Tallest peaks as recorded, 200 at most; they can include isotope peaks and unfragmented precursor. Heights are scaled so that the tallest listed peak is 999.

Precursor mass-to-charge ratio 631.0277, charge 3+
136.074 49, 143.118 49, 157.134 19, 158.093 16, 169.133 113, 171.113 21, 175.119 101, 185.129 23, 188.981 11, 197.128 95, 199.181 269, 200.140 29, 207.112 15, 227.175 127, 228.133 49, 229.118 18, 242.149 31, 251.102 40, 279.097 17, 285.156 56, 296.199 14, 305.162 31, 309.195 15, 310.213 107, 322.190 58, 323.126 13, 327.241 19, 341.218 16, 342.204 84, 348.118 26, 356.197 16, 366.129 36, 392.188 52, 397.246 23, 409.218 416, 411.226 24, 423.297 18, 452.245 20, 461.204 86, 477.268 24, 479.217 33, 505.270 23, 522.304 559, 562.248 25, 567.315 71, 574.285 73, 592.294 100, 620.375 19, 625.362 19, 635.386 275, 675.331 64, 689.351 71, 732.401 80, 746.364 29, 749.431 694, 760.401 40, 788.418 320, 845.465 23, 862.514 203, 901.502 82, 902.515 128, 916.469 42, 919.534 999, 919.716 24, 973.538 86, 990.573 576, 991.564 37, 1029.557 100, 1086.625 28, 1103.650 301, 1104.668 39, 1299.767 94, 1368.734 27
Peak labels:
175.119: y(1)
322.190: y(2)
409.218: y(3)
522.304: y(4)
635.386: y(5)
749.431: y(6)
862.514: y(7)
919.534: y(8)
990.573: y(9)
1103.650: y(10)
1299.767: y(12)
227.175: b(2)
342.204: b(3)
505.270: b(4)
592.294: b(5)
689.351: b(6)
788.418: b(7)
901.502: b(8)
1029.557: b(10)
158.093: y(1)-NH3
305.162: y(2)-NH3
392.188: y(3)-NH3
309.195: y(5)-H2O++
732.401: y(6)-NH3
902.515: y(8)-NH3
973.538: y(9)-NH3
1086.625: y(10)-NH3
574.285: b(5)-H2O
199.181: a(2)
477.268: a(4)
143.118: GL-CO internal
157.134: LA-CO internal
169.133: PV-CO internal
171.113: GL internal
185.129: LA internal
197.128: PV internal
200.140: LN-CO internal
228.133: LN internal
229.118: LD internal
242.149: LAG internal
251.102: YS internal
279.097: DY internal
285.156: GLN internal
310.213: PVL internal
341.218: LNL internal
348.118: DYS-H2O internal
366.129: DYS internal
397.246: SPVL internal
136.074: immonium Y
Leading candidate: ILDYSPVLAGLNLLSFR 0.99
Mods: none
Monoisotopic mass: 1890.0615 Da
Share of listed intensity explained: 90%
Backbone bonds with an ion: 15 of 16
From protein: DUF6604 domain-containing protein (SMACR_00693, A0A8S8ZWS8)
Location: 532-548
Species: Sordaria macrospora
Neutral mass: 1890.061 Da
Residues whose order the peaks leave open: none

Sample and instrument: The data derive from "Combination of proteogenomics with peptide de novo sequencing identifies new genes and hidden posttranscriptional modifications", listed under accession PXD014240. Taxonomy: Sordaria macrospora. Sample details: strain: R19027 (wild type); genotype: wild type; genome: PRJNA391581; material: mycelium; time: 7 days; medium: BMM liquid medium; method: trypsin digestion, pH 8. Digestion enzyme: trypsin.